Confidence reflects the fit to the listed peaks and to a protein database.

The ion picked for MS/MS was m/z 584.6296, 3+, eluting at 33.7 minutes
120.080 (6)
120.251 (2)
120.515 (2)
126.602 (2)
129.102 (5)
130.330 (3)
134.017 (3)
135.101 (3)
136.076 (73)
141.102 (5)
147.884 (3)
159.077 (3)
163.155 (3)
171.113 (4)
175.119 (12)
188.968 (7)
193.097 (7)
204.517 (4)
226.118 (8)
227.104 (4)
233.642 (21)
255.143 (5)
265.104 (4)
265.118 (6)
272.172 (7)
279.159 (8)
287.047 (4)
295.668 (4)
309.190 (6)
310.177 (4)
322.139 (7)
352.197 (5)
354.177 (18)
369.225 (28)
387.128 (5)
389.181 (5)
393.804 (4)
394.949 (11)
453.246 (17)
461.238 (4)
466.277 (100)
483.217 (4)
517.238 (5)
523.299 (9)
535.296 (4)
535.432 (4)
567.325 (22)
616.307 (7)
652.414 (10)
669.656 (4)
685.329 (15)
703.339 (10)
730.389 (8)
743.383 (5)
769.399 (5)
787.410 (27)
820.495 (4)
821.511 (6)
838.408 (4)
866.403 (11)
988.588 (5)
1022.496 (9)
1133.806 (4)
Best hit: YPQQVSYVGYTPPPR
Certainty: confident
Other possibilities: none found
Molecular formula: C82H118N20O23 | Error: -0.5 ppm | Bond coverage: 12 of 14 | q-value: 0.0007 | Neutral mass: 1750.867 Da | Order taken from the database: Y1-Q3
What each peak is: 466.28: y4; 136.08: Y immonium; 369.23: y3; 787.41: y7; 567.33: y5; 233.64: y4^2; 354.18: int. PQQ; 453.25: int. PQQV; 685.33: b6-H2O; 175.12: y1; 866.40: b7; 703.34: b6; 1022.50: b9; 730.39: y6; 226.12: int. PQ; 322.14: int. GYT; 616.31: b5; 272.17: y2; 265.12: int. YT; 517.24: b4; 769.40: y7-H2O; 255.14: y2-NH3; 352.20: y3-NH3; 389.18: b3; 838.41: a7

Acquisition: The protease here was trypsin. The mass spectrometer used for acquisition was Orbitrap Fusion.